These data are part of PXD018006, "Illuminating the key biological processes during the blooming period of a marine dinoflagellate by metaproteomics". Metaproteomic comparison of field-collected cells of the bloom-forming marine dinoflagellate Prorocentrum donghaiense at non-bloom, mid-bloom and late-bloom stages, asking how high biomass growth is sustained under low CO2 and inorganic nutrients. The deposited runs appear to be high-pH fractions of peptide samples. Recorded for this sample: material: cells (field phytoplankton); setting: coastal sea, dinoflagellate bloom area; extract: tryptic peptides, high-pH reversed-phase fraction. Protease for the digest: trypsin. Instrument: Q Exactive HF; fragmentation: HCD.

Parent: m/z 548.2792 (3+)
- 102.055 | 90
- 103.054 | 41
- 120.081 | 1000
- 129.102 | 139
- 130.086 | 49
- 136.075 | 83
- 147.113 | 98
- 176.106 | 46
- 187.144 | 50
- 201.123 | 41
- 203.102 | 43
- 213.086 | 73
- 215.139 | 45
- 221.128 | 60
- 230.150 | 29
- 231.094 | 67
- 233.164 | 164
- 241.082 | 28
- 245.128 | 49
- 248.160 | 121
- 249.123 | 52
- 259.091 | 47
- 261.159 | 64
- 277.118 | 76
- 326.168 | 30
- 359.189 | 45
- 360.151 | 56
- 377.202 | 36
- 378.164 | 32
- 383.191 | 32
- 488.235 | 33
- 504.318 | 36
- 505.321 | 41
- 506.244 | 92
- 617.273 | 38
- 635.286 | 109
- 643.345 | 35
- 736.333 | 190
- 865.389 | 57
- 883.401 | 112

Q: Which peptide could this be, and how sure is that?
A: LFETLGVFTEEETK - near certain, 99%

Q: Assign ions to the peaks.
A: {"102.055": "E immonium", "120.081": "F immonium", "129.102": "y1-H2O", "130.086": "y1-NH3", "147.113": "y1", "187.144": "internal TL-CO", "215.139": "internal TL", "221.128": "internal FT-CO", "230.150": "y2-H2O", "233.164": "a2", "241.082": "internal EE-H2O", "248.160": "y2", "249.123": "internal FT", "259.091": "internal EE", "261.159": "b2", "277.118": "internal FE", "359.189": "y3-H2O", "360.151": "internal FET-H2O", "377.202": "y3", "378.164": "internal FET", "488.235": "y4-H2O", "506.244": "y4", "617.273": "y5-H2O", "635.286": "y5", "643.345": "b6-H2O", "736.333": "y6", "865.389": "y7-H2O", "883.401": "y7"}

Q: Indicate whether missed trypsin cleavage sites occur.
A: Missed cleavages: none.

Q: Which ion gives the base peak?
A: m/z 120.081 corresponds to F immonium, i.e. the immonium ion of phenylalanine.

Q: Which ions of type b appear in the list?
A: b2.

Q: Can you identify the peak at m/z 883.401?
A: m/z 883.401 is labelled y7, which refers to the last 7 residues (FTEEETK), charge 1+.